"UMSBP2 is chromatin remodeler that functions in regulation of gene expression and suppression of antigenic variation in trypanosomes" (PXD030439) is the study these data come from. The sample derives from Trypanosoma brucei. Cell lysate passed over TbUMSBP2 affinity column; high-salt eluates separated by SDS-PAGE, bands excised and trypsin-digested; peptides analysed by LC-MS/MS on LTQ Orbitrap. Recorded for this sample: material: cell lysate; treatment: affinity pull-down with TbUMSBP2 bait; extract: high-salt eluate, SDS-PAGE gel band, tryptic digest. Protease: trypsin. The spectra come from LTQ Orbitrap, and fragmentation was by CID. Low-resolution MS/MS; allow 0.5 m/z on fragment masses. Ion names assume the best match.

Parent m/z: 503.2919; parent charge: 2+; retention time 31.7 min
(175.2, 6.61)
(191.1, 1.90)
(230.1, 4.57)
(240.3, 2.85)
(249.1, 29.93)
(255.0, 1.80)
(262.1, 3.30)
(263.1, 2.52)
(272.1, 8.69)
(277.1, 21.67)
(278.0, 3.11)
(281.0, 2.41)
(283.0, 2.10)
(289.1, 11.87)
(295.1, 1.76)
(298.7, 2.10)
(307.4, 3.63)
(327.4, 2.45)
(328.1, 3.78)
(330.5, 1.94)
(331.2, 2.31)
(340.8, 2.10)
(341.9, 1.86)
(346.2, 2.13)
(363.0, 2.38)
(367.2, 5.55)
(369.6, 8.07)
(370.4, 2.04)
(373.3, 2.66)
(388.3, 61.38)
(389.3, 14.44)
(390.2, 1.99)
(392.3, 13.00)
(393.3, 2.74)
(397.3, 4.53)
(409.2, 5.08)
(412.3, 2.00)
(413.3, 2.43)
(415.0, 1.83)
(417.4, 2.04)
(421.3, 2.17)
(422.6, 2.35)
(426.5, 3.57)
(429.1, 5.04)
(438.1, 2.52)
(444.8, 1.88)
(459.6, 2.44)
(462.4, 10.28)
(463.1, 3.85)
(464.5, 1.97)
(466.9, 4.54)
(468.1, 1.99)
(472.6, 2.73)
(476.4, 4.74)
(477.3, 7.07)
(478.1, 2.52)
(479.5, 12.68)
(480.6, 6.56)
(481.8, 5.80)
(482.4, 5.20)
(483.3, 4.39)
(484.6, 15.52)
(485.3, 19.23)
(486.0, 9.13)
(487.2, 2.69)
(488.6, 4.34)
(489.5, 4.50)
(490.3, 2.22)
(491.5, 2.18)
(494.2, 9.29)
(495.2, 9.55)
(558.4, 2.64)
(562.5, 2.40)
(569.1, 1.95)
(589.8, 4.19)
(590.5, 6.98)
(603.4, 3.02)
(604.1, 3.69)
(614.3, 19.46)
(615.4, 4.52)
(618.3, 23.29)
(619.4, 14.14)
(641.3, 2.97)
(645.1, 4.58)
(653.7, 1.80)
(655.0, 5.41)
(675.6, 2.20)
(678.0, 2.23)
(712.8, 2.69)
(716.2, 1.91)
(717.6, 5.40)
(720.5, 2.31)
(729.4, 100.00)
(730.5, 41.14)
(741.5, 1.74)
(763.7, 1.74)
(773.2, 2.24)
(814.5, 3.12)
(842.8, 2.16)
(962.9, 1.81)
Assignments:
- y1, 175.2
- a2, 249.1
- y2-NH3, 272.1
- b2, 277.1
- y2, 289.1
- y3, 388.3
- y3 iso1, 389.3
- b3, 392.3
- b3 iso1, 393.3
- b4-H2O, 487.2
- prec-H2O++, 494.2
- prec-NH3++, 495.2
- y5, 614.3
- y5 iso1, 615.4
- b5, 618.3
- y6, 729.4
- y6 iso1, 730.5
Top hit: YLDLIVNR
Confidence: good
Mods: none
Molecular formula: C46H76N12O13
Calculated mass: 1004.5655 Da
Precursor mass error: +3.7 ppm
Share of listed intensity explained: 54%
Backbone bonds with an ion: 5 of 7
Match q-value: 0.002
Protein: Lysine--tRNA ligase (Tb08.29O9.340, Q580G3)
Organism: Trypanosoma brucei
Order taken from the database: Y1-L2